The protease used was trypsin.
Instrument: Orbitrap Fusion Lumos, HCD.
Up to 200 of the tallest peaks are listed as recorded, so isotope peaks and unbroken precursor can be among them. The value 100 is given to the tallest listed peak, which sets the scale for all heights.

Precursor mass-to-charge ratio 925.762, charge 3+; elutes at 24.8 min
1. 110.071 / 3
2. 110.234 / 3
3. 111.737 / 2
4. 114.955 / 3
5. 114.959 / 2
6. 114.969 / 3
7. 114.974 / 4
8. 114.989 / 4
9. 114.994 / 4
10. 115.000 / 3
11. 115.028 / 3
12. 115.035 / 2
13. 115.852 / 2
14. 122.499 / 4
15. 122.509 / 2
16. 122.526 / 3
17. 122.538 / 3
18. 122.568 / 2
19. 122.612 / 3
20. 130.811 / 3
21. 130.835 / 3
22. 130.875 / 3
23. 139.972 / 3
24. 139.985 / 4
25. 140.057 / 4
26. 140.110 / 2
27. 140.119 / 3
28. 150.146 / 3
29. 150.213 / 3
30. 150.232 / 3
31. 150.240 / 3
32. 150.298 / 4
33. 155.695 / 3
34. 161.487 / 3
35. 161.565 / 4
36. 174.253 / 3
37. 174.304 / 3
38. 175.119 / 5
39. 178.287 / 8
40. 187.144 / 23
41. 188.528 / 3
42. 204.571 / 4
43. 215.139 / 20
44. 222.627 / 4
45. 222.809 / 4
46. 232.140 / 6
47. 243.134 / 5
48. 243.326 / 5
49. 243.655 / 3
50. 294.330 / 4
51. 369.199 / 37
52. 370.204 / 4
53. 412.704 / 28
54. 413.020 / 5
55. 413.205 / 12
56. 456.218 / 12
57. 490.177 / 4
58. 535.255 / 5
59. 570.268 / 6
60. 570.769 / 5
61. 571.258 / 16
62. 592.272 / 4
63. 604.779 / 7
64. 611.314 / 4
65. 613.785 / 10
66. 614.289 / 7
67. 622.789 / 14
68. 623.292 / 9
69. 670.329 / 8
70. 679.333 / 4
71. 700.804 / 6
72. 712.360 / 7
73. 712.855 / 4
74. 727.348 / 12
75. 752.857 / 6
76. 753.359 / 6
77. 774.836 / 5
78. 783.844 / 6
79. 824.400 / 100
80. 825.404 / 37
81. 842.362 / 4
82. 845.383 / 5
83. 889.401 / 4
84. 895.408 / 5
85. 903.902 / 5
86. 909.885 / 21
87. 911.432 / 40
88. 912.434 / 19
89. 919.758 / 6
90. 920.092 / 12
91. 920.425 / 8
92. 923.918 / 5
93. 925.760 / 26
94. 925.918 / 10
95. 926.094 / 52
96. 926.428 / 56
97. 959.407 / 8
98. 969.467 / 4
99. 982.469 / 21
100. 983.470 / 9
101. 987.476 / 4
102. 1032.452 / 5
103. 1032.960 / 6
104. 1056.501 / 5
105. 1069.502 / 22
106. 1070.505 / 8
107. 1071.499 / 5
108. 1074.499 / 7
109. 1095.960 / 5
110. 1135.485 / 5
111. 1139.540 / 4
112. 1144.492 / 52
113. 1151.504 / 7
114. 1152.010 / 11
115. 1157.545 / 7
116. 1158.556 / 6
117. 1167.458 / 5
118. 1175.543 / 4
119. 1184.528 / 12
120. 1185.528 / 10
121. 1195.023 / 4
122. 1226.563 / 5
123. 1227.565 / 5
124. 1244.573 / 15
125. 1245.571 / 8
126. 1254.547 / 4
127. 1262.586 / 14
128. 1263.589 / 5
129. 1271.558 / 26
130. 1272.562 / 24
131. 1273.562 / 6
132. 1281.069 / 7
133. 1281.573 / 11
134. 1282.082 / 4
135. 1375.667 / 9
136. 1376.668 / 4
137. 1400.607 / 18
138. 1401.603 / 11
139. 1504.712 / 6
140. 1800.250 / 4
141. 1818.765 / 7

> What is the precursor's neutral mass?
It is 2774.264 Da, since (m/z − 1.00728) × 3 gives that value.

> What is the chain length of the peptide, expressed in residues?
28 residues in total.

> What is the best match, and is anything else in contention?
TITSAHTSSTSTSLESDSASPGVSDHGR (firm, 99%)

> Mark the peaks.
y8 = 824.40, parent 3+ 13C2 = 926.43, parent 3+ 13C = 926.09, y9 = 911.43, y8 13C = 825.40, y3 = 369.20, y8 2+ = 412.70, parent 3+ = 925.76, y13 = 1271.56, y13 13C = 1272.56, a2 = 187.14, y11 = 1069.50, y10 = 982.47, b2 = 215.14, y9 13C = 912.43, y14 = 1400.61, y5 = 571.26, b13-H2O = 1244.57, b13-H2O 2+ = 622.79, b13 = 1262.59, parent-NH3 3+ = 920.09, y9 2+ = 456.22, y12 = 1184.53, y7 = 727.35, y8 2+ 13C = 413.21, y14 13C = 1401.60, y26 2+ 13C = 1281.57, y23 2+ 13C = 1152.01, y12 13C = 1185.53, b13-H2O 2+ 13C = 623.29, y10 13C = 983.47, b14 = 1375.67, y11 13C = 1070.51, parent-NH3 3+ 13C = 920.43, b13-H2O 13C = 1245.57, y6 = 670.33, b12-H2O = 1157.55, b7 = 712.36, y26 2+ = 1281.07, y23 2+ = 1151.50, b11 = 1074.50, parent-H2O 3+ = 919.76, b15 2+ = 752.86, y21 2+ 13C = 1032.96, b12-H2O 13C = 1158.56, b15 2+ 13C = 753.36, y2 = 232.14, b15 = 1504.71, y14 2+ = 700.80, y13 13C2 = 1273.56, int(LE) = 243.13, y21 2+ = 1032.45, b11-H2O = 1056.50, b19-H2O 2+ = 923.92, y11 2+ = 535.26, y11 13C2 = 1071.50, y1 = 175.12, b13 13C = 1263.59, b12 = 1175.54, b14-H2O 2+ = 679.33, b6 = 611.31, b14 13C = 1376.67, y26 2+ 13C2 = 1282.08, b10-H2O = 969.47, b10 = 987.48, y3 13C = 370.20, imm H = 110.07

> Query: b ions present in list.
b2, b6, b7, b10, b11, b12, b13, b14 and b15.

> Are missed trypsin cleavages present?
No.

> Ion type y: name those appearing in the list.
y1, y2, y3, y5, y6, y7, y8, y9, y10, y11, y12, y13, y14, y21, y23 and y26.

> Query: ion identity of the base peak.
The peak at m/z 824.400 belongs to y8, i.e. the last 8 residues (PGVSDHGR), charge 1+.